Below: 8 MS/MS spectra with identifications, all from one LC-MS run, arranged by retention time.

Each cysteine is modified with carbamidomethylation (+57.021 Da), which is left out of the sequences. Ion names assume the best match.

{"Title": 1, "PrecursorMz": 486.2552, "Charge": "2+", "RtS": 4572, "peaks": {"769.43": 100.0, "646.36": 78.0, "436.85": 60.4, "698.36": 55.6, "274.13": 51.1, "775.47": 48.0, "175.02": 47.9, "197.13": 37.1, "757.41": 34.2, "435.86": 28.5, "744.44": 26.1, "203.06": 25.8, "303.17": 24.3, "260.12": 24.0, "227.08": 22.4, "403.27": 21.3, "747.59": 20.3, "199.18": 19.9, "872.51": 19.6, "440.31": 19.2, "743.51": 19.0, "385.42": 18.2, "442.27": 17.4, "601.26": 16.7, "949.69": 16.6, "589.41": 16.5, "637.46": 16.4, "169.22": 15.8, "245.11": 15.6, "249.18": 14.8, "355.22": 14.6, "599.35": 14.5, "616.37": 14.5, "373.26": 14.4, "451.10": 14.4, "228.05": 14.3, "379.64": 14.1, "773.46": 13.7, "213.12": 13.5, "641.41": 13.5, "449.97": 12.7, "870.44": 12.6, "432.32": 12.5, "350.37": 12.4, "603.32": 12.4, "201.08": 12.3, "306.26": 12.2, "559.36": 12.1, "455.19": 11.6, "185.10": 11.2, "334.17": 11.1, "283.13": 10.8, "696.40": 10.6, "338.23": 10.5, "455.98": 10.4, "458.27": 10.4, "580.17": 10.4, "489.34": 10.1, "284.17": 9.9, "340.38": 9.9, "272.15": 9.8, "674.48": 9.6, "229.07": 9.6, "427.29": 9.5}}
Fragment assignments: 175.02: y1 +R | 274.13: y2 +V | 403.27: y3 +E | 589.41: y4 +W | 646.36: y5 +G | 775.47: y6 +E | 872.51: y7 +P | 436.85: y7 2+ | 197.13: b2 +VP | 698.36: b6 | 169.22: a2
Peptide call: VPEGWEVR (near certain, 99%)
Error: +8.9 ppm
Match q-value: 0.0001
Taxon: Leishmania donovani

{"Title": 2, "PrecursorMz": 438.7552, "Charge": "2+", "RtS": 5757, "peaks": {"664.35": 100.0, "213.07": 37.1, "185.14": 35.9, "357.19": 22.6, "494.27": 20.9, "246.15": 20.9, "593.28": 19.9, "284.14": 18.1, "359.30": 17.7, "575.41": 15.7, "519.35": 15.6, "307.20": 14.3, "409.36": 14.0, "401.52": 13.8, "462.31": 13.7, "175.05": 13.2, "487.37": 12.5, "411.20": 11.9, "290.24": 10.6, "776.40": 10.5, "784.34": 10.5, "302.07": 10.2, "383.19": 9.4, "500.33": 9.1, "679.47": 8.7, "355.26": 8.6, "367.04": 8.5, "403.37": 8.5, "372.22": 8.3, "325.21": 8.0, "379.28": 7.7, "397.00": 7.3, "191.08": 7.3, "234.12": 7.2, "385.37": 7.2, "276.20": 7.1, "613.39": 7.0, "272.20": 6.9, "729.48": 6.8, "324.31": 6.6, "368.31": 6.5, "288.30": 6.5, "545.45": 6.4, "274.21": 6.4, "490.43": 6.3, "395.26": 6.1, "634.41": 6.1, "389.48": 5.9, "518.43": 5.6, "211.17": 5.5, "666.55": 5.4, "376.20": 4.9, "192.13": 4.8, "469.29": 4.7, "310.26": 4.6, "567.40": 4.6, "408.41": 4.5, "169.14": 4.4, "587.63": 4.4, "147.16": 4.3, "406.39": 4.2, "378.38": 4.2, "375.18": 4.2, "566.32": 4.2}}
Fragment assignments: 175.05: y1 +R | 379.28: y3 +FG | 494.27: y4 +D | 593.28: y5 +V | 664.35: y6 +A | 213.07: b2 +VL | 284.14: b3 +A | 383.19: b4 +V | 185.14: a2 | 355.26: a4
Peptide call: VLAVDFGR (near certain, 99%)
Error: +10.6 ppm
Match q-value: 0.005

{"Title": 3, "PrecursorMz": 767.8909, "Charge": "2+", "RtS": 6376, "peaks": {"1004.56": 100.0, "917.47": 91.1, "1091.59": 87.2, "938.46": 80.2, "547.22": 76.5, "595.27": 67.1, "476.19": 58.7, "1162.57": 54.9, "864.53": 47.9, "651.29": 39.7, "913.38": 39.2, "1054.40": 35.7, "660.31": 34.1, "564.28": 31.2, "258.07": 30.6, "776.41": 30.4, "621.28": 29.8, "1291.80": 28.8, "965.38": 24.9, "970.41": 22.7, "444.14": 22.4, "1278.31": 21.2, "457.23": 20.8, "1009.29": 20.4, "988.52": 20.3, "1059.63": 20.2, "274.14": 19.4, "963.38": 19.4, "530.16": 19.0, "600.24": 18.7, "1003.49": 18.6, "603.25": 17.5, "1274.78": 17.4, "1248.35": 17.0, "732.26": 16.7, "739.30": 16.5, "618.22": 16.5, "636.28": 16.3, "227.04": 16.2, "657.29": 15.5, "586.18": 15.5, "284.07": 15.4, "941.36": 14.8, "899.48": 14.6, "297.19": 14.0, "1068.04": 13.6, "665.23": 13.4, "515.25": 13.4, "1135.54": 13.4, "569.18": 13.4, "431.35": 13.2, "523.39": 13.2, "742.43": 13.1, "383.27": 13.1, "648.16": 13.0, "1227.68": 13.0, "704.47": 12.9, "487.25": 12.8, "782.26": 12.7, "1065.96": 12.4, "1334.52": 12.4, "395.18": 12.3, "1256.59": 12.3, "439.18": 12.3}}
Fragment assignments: 476.19: y4 | 547.22: y5 +A | 660.31: y6 +L | 917.47: y9 +GVT | 1004.56: y10 +S | 1091.59: y11 +S | 1162.57: y12 +A | 444.14: b4 | 618.22: b6 +SS | 988.52: b10 | 258.07: y2-H2O | 899.48: y9-H2O | 227.04: b2-NH3 | 600.24: b6-H2O | 657.29: b7-H2O | 970.41: b10-H2O
Peptide call: DQEASSGVTLASLEK (near certain, 99%)
Error: +9.8 ppm
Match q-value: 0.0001

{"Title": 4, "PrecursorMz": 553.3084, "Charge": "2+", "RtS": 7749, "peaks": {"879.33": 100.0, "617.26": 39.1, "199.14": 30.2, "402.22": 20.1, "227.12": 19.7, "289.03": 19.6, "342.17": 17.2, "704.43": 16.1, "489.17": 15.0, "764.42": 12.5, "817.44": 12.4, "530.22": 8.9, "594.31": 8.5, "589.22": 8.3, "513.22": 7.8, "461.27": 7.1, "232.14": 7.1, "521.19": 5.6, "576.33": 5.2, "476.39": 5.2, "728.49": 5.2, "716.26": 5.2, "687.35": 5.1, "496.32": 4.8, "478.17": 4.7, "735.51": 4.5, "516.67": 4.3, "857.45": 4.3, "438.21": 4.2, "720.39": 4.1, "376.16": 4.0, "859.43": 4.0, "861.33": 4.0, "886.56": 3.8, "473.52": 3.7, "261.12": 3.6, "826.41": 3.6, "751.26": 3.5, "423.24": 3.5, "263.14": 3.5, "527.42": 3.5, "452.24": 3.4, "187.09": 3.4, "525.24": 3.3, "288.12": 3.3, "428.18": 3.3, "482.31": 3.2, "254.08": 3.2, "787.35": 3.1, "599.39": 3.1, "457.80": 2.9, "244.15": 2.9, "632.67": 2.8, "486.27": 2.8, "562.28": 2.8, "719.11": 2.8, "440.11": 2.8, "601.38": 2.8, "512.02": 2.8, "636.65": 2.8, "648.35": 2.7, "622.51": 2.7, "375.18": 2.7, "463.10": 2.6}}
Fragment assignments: 232.14: y2 +GR | 289.03: y3 +G | 402.22: y4 +L | 530.22: y5 +Q | 617.26: y6 +S | 764.42: y7 +F | 879.33: y8 +D | 227.12: b2 +LI | 342.17: b3 +D | 489.17: b4 +F | 576.33: b5 +S | 704.43: b6 +Q | 817.44: b7 +L | 513.22: y5-NH3 | 599.39: y6-H2O | 687.35: b6-NH3 | 857.45: b8-NH3 | 199.14: a2 | 461.27: a4
Peptide call: LIDFSQLGGR (near certain, 99%)
Error: +8.6 ppm
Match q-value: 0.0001

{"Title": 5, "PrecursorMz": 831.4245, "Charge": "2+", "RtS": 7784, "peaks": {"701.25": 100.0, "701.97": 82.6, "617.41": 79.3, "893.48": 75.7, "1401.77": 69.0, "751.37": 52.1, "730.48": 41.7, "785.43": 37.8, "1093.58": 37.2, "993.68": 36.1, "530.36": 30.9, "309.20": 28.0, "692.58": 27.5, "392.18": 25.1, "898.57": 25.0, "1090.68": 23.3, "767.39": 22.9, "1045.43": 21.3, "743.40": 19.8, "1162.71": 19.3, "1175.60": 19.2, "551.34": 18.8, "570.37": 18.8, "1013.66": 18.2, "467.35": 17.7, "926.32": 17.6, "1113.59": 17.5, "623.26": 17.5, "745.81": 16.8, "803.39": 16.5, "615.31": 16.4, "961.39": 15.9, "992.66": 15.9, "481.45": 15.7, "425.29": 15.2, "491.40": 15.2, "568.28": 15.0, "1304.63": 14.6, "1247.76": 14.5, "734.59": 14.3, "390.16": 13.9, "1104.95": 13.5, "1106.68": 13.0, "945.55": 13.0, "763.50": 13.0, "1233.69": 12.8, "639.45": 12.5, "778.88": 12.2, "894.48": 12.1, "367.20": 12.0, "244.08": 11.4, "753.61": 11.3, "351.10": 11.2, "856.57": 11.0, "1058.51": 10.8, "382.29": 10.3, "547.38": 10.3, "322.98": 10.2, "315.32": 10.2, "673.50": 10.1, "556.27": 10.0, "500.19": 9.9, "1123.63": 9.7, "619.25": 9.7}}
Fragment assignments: 530.36: y4 | 617.41: y5 +S | 730.48: y6 +L | 893.48: y7 +Y | 992.66: y8 +V | 1093.58: y9 +T | 547.38: y9 2+ | 1247.76: y11 +PG | 1304.63: y12 +G | 1401.77: y13 +P | 701.25: y13 2+ | 1045.43: b10 | 551.34: b6-H2O | 751.37: b8-H2O | 894.48: y7 M+1
Peptide call: EMPGPGTVYLSQNLR (near certain, 99%)
Error: +6.1 ppm
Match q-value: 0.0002

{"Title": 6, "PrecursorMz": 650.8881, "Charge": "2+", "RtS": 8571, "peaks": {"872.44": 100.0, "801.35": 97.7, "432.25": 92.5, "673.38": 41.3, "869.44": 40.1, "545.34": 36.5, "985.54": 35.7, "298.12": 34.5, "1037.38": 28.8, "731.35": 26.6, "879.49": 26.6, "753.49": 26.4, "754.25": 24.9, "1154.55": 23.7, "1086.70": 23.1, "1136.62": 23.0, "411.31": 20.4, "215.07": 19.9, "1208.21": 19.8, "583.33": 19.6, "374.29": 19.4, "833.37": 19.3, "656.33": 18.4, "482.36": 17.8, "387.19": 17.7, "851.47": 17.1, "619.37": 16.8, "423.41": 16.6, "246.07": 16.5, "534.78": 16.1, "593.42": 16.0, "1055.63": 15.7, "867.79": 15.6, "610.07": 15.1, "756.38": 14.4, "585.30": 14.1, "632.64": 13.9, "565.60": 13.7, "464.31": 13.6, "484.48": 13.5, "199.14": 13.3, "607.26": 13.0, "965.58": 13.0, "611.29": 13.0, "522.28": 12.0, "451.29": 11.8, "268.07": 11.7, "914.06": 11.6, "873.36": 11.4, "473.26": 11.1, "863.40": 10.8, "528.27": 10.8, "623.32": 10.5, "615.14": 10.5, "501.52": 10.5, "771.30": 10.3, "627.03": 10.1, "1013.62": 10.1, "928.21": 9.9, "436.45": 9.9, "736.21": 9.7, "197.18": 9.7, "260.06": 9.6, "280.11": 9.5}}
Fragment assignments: 246.07: y2 +VK | 432.25: y3 +W | 545.34: y4 +L | 673.38: y5 +Q | 801.35: y6 +Q | 872.44: y7 +A | 985.54: y8 +L | 1086.70: y9 +T | 215.07: b2 +LT | 756.38: b7 | 869.44: b8 +L | 1055.63: b9 +W | 1154.55: b10 +V | 528.27: y4-NH3 | 656.33: y5-NH3 | 197.18: b2-H2O | 298.12: b3-H2O | 411.31: b4-H2O | 851.47: b8-H2O | 1136.62: b10-H2O | 873.36: y7 M+1
Peptide call: LTTLAQQLWVK (near certain, 99%)
Error: +5.1 ppm
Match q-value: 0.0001

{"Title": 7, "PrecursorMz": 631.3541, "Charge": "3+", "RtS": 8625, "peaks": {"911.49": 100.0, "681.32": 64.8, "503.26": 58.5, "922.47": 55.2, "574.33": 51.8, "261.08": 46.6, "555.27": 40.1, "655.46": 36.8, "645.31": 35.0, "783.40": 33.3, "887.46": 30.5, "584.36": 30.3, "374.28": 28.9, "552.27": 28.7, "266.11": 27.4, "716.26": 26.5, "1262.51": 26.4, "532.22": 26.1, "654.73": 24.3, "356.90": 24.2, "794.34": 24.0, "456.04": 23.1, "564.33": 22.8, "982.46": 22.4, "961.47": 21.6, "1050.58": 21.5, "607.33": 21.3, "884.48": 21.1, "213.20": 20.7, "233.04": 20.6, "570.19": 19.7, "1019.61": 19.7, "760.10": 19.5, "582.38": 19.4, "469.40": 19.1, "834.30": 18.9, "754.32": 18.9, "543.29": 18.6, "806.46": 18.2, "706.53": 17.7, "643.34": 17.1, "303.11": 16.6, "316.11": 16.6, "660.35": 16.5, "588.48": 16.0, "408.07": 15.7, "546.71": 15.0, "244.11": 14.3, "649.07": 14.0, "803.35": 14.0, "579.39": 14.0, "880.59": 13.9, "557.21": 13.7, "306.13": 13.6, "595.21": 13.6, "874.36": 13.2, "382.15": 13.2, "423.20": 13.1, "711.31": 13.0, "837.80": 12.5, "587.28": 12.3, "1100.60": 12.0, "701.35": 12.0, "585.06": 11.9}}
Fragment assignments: 303.11: y2 +QR | 503.26: y4 +AE | 574.33: y5 +A | 645.31: y6 +A | 716.26: y7 +A | 884.48: y9 +PA | 555.27: y11 2+ +QP | 654.73: y13 2+ +AQ | 711.31: y14 2+ +I | 760.10: y15 2+ +P | 261.08: b2 +LF | 374.28: b3 +L | 584.36: b5 +PI | 783.40: b7 +AQ | 911.49: b8 +Q | 660.35: b13 2+ | 557.21: y5-NH3
Peptide call: LFLPIAQQPPAAAAAEQR (near certain, 99%)
Error: +4.7 ppm
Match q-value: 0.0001

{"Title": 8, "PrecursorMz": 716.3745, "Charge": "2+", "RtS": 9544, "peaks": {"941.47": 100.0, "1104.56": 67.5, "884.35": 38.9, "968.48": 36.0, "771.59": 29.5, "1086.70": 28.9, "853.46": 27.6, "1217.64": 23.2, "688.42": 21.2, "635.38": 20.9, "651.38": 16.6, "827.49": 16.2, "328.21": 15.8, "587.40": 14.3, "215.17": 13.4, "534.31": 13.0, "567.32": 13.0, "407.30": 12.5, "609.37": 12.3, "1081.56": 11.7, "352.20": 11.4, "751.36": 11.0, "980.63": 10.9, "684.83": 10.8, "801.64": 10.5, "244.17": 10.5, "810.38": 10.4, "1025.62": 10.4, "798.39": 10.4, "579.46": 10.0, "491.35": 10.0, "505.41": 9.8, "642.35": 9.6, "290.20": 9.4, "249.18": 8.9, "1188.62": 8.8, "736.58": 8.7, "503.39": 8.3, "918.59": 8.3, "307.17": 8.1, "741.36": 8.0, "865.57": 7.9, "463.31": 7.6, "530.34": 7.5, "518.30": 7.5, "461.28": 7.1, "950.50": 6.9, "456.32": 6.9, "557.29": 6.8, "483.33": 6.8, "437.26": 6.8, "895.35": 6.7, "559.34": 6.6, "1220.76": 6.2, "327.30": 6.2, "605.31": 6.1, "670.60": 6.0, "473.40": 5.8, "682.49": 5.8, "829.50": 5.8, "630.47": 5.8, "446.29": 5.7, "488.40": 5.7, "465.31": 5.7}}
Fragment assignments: 244.17: y2 +PK | 407.30: y3 +Y | 567.32: y4 +C | 827.49: y6 +IF | 884.35: y7 +G | 941.47: y8 +G | 1104.56: y9 +Y | 1217.64: y10 +L | 609.37: y10 2+ | 215.17: b2 +TL | 328.21: b3 +L | 491.35: b4 +Y | 605.31: b6 +GG | 865.57: b8 +IF | 1025.62: b9 +C | 1188.62: b10 +Y | 810.38: y6-NH3 | 473.40: b4-H2O | 530.34: b5-H2O | 587.40: b6-H2O | 463.31: a4
Peptide call: TLLYGGIFCYPK (near certain, 99%)
Error: +5.3 ppm
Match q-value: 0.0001

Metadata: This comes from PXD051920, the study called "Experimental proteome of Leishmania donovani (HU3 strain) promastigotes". The sample was prepared from Leishmania donovani. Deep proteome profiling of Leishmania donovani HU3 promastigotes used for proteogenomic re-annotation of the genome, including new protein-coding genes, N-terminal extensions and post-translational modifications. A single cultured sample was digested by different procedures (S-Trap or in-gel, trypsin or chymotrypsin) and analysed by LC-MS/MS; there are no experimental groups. Sample conditions: strain: HU3; material: promastigote cells; time: mid-logarithmic growth phase; medium: RPMI with 10% fetal bovine serum and hemin. Enzyme: trypsin. The mass spectrometer was LTQ Orbitrap Velos. Fragment masses are of low resolution, good to about 0.5 m/z.